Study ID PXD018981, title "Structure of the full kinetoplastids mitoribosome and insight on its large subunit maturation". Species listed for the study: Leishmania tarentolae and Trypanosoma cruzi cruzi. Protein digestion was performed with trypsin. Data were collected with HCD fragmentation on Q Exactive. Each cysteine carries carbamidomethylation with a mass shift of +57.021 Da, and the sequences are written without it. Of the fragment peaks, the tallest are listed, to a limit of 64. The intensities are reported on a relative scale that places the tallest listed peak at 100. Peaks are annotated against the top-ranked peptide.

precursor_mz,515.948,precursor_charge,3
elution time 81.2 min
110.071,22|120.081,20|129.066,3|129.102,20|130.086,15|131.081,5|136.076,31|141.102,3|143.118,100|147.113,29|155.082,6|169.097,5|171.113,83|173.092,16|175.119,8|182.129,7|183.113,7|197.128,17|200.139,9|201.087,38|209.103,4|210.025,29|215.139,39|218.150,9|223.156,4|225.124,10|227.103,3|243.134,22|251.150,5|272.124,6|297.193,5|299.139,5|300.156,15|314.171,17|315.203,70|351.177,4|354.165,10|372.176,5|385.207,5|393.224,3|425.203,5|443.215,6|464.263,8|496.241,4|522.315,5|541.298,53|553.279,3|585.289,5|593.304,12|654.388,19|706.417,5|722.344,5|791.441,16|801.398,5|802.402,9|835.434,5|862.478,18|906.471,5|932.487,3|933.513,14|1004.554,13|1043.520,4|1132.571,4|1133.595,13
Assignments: 147.113 -> y1 +K | 218.150 -> y2 +A | 315.203 -> y3 +P | 541.298 -> y5 +PE | 654.388 -> y6 +L | 791.441 -> y7 +H | 862.478 -> y8 +A | 933.513 -> y9 +A | 1004.554 -> y10 +A | 1133.595 -> y11 +E | 171.113 -> b2 +VA | 300.156 -> b3 +E | 129.102 -> y1-H2O | 130.086 -> y1-NH3 | 200.139 -> y2-H2O | 297.193 -> y3-H2O | 143.118 -> a2 | 141.102 -> PA-CO internal | 169.097 -> PA internal | 173.092 -> AE-CO internal | 201.087 -> AE internal | 209.103 -> AH internal | 215.139 -> EL-CO internal | 223.156 -> HL-CO internal | 225.124 -> EL-H2O internal | 227.103 -> PE internal | 243.134 -> EL internal | 251.150 -> HL internal | 272.124 -> EAA internal | 314.171 -> AEL internal | 351.177 -> AAAH internal | 354.165 -> ELE-H2O internal | 372.176 -> ELE internal | 385.207 -> LEAA internal | 393.224 -> AAHL internal | 443.215 -> AELE internal | 110.071 -> immonium H
Peptide candidates:
* VAELEAAAHLPEPAK [99%]
Molecular formula: C69H112N18O22; Calculated monoisotopic mass: 1544.8199 Da; Bonds covered: 12 of 14; Observed mass: 1544.822 Da